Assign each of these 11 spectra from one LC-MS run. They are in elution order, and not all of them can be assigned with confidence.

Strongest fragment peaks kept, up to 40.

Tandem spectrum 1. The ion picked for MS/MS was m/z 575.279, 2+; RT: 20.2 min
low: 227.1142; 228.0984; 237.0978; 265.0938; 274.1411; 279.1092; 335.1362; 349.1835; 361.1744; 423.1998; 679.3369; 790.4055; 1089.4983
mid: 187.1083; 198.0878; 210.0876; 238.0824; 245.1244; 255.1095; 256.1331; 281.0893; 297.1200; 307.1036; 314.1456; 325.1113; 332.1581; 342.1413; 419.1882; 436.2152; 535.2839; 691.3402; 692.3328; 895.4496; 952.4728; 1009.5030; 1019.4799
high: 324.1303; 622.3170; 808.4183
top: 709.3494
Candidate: (+26)-NGGSVSSVSSSR
Conf.: highly likely
Assignments: int SV (187.1083), b2+ (198.0878), a3+ (227.1142), b3-H2O+ (237.0978), b3-NH3+ (238.0824), y2-NH3+ (245.1244), b3+ (255.1095), int SVS (274.1411), a4+ (314.1456), b4-H2O+ (324.1303), b4-NH3+ (325.1113), y3-NH3+ (332.1581), b4+ (342.1413), y3+ (349.1835), int SVSS (361.1744), y4-NH3+ (419.1882), b5-H2O+ (423.1998), y4+ (436.2152), y5+ (535.2839), y6+ (622.3170), y7-H2O+ (691.3402), y7+ (709.3494), y8-H2O+ (790.4055), y8+ (808.4183), y9+ (895.4496), y10+ (952.4728)

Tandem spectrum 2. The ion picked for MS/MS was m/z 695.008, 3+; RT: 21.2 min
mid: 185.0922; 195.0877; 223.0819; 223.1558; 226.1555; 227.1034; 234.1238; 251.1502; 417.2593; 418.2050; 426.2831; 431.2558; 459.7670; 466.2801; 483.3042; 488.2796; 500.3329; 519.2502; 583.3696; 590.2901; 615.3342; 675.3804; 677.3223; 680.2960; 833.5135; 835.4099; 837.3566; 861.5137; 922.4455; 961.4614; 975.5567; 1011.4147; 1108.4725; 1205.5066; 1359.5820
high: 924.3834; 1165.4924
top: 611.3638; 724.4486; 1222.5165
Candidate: (cam)-RVLGQLHGGPSSC(cam)SATGADR
Conf.: more likely than not
Assignments: int PS (185.0922), int HG (195.0877), int LH-CO (223.1558), int LH (251.1502), y4+ (418.2050), b3+ (426.2831), b7++ (431.2558), b8++ (459.7670), b4-NH3+ (466.2801), b4+ (483.3042), b9++ (488.2796), y5+ (519.2502), a5+ (583.3696), y6+ (590.2901), b5+ (611.3638), y7+ (677.3223), y14++ (680.2960), b6+ (724.4486), a7+ (833.5135), y8+ (837.3566), b7+ (861.5137), y9+ (924.3834), b9+ (975.5567), y10+ (1011.4147), y11+ (1108.4725), y12+ (1165.4924), y13+ (1222.5165), y14+ (1359.5820)

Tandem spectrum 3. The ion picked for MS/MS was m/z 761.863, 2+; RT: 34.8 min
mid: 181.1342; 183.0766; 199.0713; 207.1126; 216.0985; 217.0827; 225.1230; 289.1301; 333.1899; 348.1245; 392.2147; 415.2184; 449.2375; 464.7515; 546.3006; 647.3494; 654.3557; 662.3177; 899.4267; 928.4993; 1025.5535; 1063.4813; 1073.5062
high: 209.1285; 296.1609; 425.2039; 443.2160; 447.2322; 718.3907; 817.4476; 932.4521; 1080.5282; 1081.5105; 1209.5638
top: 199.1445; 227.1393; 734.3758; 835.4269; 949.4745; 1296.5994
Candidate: (+26)-LSSEMNTSTVNSAR
Conf.: highly likely
Assignments: int SE-H2O (199.0713), a2+ (199.1445), b2-H2O+ (209.1285), int NT (216.0985), int SE (217.0827), b2+ (227.1393), b3-H2O+ (296.1609), y3+ (333.1899), int SEM (348.1245), a4+ (415.2184), b4-H2O+ (425.2039), b4+ (443.2160), y4+ (447.2322), y5+ (546.3006), y6+ (647.3494), y7+ (734.3758), y8+ (835.4269), y9-NH3+ (932.4521), y9+ (949.4745), y10-NH3+ (1063.4813), y10+ (1080.5282), y11+ (1209.5638), y12+ (1296.5994)

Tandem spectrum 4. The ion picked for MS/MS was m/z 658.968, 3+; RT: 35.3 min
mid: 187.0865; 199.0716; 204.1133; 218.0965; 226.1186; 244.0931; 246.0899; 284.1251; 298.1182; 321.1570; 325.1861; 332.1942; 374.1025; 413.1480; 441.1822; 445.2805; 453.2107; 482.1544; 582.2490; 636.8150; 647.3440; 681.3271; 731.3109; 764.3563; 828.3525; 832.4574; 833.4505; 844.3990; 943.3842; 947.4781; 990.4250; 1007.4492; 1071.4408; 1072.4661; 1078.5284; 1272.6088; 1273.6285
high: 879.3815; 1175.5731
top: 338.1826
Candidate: WQDDTGPPMDK(cam)SDLGQK
Conf.: highly likely
Assignments: b2-NH3+ (298.1182), y3+ (332.1942), b3-NH3+ (413.1480), int PPMD (441.1822), y4+ (445.2805), y11++ (636.8150), y6+ (647.3440), int PMDK(cam)SD (731.3109), y14-H2O++ (764.3563), y7+ (832.4574), y8+ (947.4781), y9+ (1078.5284), y10+ (1175.5731), y11+ (1272.6088)

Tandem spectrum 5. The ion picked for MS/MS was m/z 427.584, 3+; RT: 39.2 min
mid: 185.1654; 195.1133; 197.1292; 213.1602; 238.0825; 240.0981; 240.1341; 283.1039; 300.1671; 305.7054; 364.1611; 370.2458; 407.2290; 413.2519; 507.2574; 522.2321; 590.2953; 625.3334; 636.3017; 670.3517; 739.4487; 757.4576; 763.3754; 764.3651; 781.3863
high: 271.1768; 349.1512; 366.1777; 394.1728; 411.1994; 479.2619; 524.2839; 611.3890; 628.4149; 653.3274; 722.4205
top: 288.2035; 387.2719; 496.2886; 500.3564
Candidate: KD(-h2o)GQIEQLVLR
Conf.: highly likely
Assignments: int LV-CO (185.1654), int LV (213.1602), y2-NH3+ (271.1768), int D(-h2o)GQ (283.1039), y2+ (288.2035), y3-NH3+ (370.2458), y3+ (387.2719), b4-NH3+ (394.1728), b4+ (411.1994), a5+ (496.2886), y4+ (500.3564), b5-NH3+ (507.2574), b5+ (524.2839), y5-NH3+ (611.3890), a6+ (625.3334), y5+ (628.4149), b6-NH3+ (636.3017), b6+ (653.3274), y6-H2O+ (739.4487), y6+ (757.4576), b7-H2O+ (763.3754), b7-NH3+ (764.3651), b7+ (781.3863)

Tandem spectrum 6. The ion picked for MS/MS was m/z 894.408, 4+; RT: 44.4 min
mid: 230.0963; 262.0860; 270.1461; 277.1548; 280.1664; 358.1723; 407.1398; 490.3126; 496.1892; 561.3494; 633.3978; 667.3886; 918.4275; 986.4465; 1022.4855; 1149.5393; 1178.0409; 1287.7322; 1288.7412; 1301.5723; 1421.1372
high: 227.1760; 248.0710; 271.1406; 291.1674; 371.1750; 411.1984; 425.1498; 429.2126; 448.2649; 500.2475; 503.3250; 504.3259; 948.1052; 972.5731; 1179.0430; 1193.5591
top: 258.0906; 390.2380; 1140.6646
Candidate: SC(cam)LPC(cam)LPAASC(cam)GPGTAHTTC(cam)SPRPIC(cam)VSC(cam)PGSR with an M+3 precursor
Conf.: about even
Assignments: b2+ (248.0710), y17++ (986.4465), y21++ (1149.5393), y22++ (1178.0409), y24++ (1301.5723), y27++ (1421.1372)

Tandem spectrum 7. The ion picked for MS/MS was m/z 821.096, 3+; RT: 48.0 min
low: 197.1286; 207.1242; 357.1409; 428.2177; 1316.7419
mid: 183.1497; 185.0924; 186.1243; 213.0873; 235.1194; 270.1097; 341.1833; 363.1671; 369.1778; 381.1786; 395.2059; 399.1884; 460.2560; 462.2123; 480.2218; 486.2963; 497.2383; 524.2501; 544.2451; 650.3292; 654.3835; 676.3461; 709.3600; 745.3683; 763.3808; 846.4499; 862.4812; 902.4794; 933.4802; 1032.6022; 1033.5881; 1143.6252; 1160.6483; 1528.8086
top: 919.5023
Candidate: GIPHSASPVSPDGVQIPLK(cam)EYGR
Conf.: about even
Assignments: int SP (185.0924), int PV (197.1286), int PH-CO (207.1242), int PD (213.0873), int PH (235.1194), int PDG (270.1097), int SPDG (357.1409), int PDGV (369.1778), y3+ (395.2059), int VSPD (399.1884), y7++ (460.2560), int PHSAS (480.2218), int PDGVQ (497.2383), y4+ (524.2501), b7+ (650.3292), y5+ (709.3600), b16-NH3++ (763.3808), b9+ (846.4499), y7-NH3+ (902.4794), y7+ (919.5023), b10+ (933.4802), y8+ (1032.6022), y9-NH3+ (1143.6252), y9+ (1160.6483), y11+ (1316.7419), y13+ (1528.8086)

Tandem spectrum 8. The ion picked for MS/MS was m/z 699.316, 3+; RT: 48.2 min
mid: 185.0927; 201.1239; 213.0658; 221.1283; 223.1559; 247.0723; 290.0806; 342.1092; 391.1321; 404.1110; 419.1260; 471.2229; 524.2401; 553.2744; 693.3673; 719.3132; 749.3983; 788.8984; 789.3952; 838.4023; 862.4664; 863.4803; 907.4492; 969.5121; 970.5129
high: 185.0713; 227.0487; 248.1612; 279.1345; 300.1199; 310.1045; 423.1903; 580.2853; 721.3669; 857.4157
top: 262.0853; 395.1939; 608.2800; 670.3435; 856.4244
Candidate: TC(cam)EEPASSGAHIWPD(-h2o)DITK
Conf.: less likely
Other candidates: TC(cam)EEPASSGAHIWPDD(-h2o)ITK (less likely)
These differ only in where the modification sits.
Assignments for the leading candidate: y2+ (248.1612), b2+ (262.0853), int PD(-h2o)D (310.1045), b3+ (391.1321), int C(cam)EE (419.1260), int PD(-h2o)DI (423.1903), int PASSGA (471.2229), int PD(-h2o)DIT (524.2401), y6+ (670.3435), y15++ (788.8984), y15++ isotope (789.3952), y7-H2O+ (838.4023), y7+ (856.4244), y8+ (969.5121), y8+ isotope (970.5129)

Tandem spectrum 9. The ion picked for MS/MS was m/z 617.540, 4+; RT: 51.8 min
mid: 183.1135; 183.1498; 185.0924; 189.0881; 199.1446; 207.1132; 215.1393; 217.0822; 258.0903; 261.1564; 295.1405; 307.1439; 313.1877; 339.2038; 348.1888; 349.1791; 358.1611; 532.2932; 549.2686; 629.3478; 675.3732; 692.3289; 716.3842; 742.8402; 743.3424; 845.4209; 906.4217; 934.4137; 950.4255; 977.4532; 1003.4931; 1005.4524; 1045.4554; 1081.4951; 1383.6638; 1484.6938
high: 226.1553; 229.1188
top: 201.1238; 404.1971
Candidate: DLELPSQEAPSFQGTESPKPC(cam)K plus a sodium ion in place of a proton (+21.982 Da), site not determined
Conf.: highly likely
Assignments: int PS (185.0924), int ES-CO (189.0881), a2+ (201.1238), int ES (217.0822), int PK (226.1553), b2+ (229.1188), int PC(cam) (258.0903), y2+ (307.1439), int SPK (313.1877), b3+ (358.1611), y3+ (404.1971), y4+ (532.2932), y5+ (629.3478), y6+ (716.3842), y7+ (845.4209), a8+ (906.4217), b8+ (934.4137), y17++ (950.4255), a9+ (977.4532), y9+ (1003.4931), b9+ (1005.4524)

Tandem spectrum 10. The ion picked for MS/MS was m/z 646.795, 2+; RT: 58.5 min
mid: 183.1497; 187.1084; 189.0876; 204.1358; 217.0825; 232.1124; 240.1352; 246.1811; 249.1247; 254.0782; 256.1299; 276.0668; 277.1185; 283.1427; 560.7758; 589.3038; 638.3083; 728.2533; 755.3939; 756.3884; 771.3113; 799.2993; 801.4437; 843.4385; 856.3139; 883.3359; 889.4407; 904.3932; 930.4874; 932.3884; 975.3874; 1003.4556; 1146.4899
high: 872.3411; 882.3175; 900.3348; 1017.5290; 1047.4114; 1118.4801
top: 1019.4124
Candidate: DC(cam)SETLATFVK, carrying a sodium ion in place of a proton (+21.982 Da) at an undetermined site
Conf.: highly likely
Assignments: y2+ (246.1811), b2+ (276.0668), b6+ (728.2533), b7+ (799.2993), a8+ (872.3411), b8-H2O+ (882.3175), b8+ (900.3348), y8+ (930.4874), y9+ (1017.5290), a9+ (1019.4124), b9+ (1047.4114), a10+ (1118.4801), b10+ (1146.4899)

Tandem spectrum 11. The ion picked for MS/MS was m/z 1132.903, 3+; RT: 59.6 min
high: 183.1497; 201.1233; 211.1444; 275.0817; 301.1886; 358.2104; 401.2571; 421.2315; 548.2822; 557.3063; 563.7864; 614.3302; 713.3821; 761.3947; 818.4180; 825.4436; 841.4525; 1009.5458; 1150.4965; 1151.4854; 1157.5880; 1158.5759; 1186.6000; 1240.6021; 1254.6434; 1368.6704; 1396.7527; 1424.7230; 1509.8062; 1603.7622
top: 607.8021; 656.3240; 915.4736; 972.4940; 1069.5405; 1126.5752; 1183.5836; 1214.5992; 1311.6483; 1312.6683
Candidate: RK(cam)ELEQVC(cam)NPIISGLYQGAGGPGPGGFGAQGPK
Conf.: less likely
Other candidates: (cam)-RKELEQVC(cam)NPIISGLYQGAGGPGPGGFGAQGPK (less likely)
These differ only in where the modification sits.
Assignments for the leading candidate: int PI-CO (183.1497), int IS (201.1233), int PI (211.1444), int C(cam)N (275.0817), y3+ (301.1886), b6++ (421.2315), y6+ (557.3063), y13++ (563.7864), b9++ (607.8021), b10++ (656.3240), y8+ (761.3947), y9+ (818.4180), b6+ (841.4525), y10+ (915.4736), y11+ (972.4940), y12+ (1069.5405), y13+ (1126.5752), y14+ (1183.5836), a9+ (1186.6000), b9+ (1214.5992), y15+ (1254.6434), b10+ (1311.6483), b11+ (1424.7230)

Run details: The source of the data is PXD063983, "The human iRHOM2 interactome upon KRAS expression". Species sampled: Homo sapiens. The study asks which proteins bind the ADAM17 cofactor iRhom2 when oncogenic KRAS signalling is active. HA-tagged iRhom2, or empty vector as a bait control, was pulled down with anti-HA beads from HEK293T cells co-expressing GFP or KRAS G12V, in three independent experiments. Enzyme used for proteolysis: trypsin. The instrument was Q Exactive, and the fragmentation method was HCD.